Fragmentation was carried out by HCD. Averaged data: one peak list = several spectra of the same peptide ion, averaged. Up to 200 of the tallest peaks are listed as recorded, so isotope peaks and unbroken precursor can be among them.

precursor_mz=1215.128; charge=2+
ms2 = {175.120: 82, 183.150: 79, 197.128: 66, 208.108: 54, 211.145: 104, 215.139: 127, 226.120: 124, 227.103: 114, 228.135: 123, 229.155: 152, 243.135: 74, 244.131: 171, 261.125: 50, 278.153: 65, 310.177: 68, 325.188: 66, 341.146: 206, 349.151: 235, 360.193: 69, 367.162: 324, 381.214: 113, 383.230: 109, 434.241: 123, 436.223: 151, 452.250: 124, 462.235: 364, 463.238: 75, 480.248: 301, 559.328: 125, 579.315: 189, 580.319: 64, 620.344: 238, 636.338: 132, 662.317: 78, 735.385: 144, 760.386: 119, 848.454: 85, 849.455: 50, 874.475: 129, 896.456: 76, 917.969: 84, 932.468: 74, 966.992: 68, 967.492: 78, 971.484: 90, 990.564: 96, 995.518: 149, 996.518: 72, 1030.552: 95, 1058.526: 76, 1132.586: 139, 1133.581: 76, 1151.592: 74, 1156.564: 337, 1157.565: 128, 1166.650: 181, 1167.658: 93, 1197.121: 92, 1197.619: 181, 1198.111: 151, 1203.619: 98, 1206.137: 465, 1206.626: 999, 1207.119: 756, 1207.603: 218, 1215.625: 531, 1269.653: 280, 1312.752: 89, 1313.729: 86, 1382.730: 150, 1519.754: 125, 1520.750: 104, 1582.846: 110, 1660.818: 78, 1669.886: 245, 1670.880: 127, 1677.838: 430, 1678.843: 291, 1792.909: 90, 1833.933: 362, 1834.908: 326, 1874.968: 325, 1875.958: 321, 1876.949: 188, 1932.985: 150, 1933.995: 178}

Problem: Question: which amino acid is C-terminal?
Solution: It is lysine (K).

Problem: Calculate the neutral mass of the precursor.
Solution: 2428.241 Da = 2 × (m/z − 1.00728).

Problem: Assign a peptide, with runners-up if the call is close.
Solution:
* QPGTIVGVGTGSTAAHFIDALGTMK, 99%

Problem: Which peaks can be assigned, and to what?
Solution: int(TI-H2O) 197.128, b2-H2O 208.108, int(TI) 215.139, b2 226.120, int(TAA) 244.131, y2-NH3 261.125, y2 278.153, b4-NH3 367.162, y4 436.223, b5-NH3 480.248, b6-NH3 579.315, b6-NH3 isotope 580.319, y6 620.344, b7-NH3 636.338, y7 735.385, y15++ 760.386, y8 848.454, y8 isotope 849.455, b19-H2O++ 896.456, b20-NH3++ 932.468, y20++ 966.992, y20++ isotope 967.492, y9 995.518, y9 isotope 996.518, y10 1132.586, y10 isotope 1133.581, y11 1203.619, precursor-H2O++ 1206.137, precursor-NH3++ 1206.626, precursor-NH3++ isotope 1207.119, precursor-NH3++ 2nd isotope 1207.603, y15 1519.754, y15 isotope 1520.750, y17-NH3 1660.818, y17 1677.838, y17 isotope 1678.843, b19-NH3 1792.909, y19 1833.933, y19 isotope 1834.908, y20 1932.985, y20 isotope 1933.995

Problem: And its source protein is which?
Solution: Ribose-5-phosphate isomerase A (rpiA, P0A7Z0), residues 19 to 43.